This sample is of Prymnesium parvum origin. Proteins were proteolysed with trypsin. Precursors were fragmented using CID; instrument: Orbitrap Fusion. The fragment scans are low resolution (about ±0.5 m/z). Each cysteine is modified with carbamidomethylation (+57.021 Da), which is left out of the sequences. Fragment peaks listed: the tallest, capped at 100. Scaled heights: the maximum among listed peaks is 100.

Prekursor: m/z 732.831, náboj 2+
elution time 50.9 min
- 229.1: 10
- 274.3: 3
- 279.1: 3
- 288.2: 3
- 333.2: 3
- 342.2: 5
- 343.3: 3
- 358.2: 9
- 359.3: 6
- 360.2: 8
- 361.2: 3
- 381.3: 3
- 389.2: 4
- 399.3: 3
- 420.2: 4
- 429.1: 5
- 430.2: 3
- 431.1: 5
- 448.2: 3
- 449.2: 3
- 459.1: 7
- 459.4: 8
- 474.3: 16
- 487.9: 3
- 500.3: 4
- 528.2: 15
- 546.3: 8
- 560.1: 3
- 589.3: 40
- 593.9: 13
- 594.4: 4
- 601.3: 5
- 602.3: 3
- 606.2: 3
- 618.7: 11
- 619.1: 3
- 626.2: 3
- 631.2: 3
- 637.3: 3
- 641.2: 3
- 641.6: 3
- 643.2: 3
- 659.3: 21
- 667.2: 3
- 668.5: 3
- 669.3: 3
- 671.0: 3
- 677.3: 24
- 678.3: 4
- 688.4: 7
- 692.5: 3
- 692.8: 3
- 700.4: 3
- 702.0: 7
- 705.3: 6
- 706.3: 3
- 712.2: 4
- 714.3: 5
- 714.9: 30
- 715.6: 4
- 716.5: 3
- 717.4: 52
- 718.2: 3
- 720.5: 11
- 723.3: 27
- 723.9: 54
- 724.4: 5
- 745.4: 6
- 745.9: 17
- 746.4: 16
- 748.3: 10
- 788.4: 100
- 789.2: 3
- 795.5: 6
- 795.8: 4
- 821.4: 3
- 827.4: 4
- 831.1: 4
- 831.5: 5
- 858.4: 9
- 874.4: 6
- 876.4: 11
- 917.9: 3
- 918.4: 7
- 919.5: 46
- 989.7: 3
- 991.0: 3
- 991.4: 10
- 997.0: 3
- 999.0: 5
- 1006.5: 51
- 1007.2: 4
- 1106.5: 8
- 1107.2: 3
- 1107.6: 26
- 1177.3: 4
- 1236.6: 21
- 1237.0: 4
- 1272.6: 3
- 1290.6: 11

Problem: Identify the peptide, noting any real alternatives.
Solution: VEETSMAQDDALR
ID confidence: 0.99
Alternatives: n/a

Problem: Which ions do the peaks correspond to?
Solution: 288.2: y2 +LR, 474.3: y4 +DA, 589.3: y5 +D, 717.4: y6 +Q, 788.4: y7 +A, 919.5: y8 +M, 1006.5: y9 +S, 1107.6: y10 +T, 1236.6: y11 +E, 618.7: y11++, 229.1: b2 +VE, 358.2: b3 +E, 459.4: b4 +T, 546.3: b5 +S, 677.3: b6 +M, 748.3: b7 +A, 876.4: b8 +Q, 991.4: b9 +D, 1106.5: b10 +D, 1290.6: b12 +AL, 700.4: y6-NH3, 528.2: b5-H2O, 659.3: b6-H2O, 858.4: b8-H2O, 1272.6: b12-H2O, 723.9: precursor-H2O++, 678.3: b6 isotope, 718.2: y6 isotope

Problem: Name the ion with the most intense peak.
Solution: mz=788.4; ion=y7; description=the last 7 residues (AQDDALR), charge 1+

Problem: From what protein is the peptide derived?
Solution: Methenyltetrahydrofolate cyclohydrolase (AB1Y20_004693, A0AB34IZI8), residues 224 to 236.

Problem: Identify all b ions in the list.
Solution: b2, b3, b4, b5, b6, b7, b8, b9, b10 and b12.